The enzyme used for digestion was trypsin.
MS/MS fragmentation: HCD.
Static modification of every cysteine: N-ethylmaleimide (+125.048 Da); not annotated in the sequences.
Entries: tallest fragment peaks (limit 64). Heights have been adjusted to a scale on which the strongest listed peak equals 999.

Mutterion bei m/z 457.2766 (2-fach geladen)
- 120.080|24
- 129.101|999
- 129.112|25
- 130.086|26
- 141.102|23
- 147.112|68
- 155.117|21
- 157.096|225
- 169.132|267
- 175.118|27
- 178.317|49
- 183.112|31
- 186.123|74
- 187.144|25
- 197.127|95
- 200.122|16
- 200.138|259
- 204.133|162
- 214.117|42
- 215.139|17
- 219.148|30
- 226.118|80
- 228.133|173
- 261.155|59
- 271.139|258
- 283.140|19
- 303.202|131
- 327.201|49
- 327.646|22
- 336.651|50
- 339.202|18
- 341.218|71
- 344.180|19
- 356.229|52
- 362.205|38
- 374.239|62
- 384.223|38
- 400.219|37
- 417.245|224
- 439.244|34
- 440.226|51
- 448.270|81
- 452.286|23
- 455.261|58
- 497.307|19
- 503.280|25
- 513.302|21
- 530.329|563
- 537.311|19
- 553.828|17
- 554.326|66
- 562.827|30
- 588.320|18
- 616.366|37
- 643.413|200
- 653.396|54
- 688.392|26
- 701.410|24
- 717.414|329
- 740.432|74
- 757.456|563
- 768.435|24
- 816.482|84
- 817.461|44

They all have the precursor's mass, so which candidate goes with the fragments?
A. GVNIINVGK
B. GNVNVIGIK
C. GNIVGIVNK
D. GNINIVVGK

A, peptide GVNIINVGK. Matched b and y fragment ions: 11 for A, 3 for B, 6 for C and 3 for D.

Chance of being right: 0.99
Peaks accounted for: 129.101 a2, 530.329 y5, 757.456 y7, 200.138 int. NI-CO, 271.139 b3, 157.096 b2, 417.245 y4, 643.413 y6, 228.133 int. NI, 204.133 y2, 303.202 y3, 448.270 precursor-H2O++, 186.123 y2-H2O, 740.432 y7-NH3, 341.218 int. NII, 147.112 y1, 455.261 int. NIIN, 356.229 a4, 327.201 int. VNI, 214.117 int. VN, 384.223 b4, 400.219 y4-NH3, 130.086 y1-NH3, 513.302 y5-NH3, 497.307 b5